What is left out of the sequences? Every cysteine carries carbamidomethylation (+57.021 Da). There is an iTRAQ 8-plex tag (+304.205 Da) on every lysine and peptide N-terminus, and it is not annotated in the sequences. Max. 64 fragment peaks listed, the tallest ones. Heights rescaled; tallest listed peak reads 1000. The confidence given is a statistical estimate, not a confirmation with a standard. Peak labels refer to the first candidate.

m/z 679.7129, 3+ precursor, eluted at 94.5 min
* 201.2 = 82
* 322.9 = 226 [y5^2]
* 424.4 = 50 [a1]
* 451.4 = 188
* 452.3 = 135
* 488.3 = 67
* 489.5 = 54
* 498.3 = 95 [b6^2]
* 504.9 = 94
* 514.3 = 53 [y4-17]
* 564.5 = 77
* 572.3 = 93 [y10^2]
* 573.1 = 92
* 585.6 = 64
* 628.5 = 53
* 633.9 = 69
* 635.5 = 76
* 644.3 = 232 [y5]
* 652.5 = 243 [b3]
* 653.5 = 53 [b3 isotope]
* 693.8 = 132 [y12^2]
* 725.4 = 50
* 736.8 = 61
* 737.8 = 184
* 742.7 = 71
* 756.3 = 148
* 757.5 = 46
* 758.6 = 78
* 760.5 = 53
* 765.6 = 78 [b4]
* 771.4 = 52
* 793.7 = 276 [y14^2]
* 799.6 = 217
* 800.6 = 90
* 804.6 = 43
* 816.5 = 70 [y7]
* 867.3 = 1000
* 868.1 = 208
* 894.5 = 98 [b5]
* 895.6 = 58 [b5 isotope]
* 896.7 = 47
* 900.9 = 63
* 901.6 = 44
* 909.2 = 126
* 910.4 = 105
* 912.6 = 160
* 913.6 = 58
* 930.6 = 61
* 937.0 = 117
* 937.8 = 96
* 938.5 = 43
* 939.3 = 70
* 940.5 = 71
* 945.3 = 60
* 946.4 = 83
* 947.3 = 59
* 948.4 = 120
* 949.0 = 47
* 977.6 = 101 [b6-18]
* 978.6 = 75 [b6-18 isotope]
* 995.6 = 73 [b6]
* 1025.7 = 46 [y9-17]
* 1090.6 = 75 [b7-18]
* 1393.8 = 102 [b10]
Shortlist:
1) FAELETILGDIERAR (confidence 0.99)
Molecular formula: C83[13C]7H149N24[15N]O28
Monoisotopic mass: 2036.1209 Da
Mass error: -2.0 ppm
Share of listed intensity explained: 32%
Backbone bonds with an ion: 7 of 14
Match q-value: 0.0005

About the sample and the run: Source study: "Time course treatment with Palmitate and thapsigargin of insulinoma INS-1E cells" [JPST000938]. The sample was sourced from Rattus rattus. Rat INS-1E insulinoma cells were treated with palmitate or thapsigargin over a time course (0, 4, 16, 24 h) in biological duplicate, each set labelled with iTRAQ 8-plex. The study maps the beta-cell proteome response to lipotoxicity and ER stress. Conditions of this sample: material: INS-1E insulinoma cells; strain: INS-1E. The digestion used trypsin. Spectra were recorded on LTQ Orbitrap Velos using CID fragmentation. Fragment masses are of low resolution, good to about 0.5 m/z.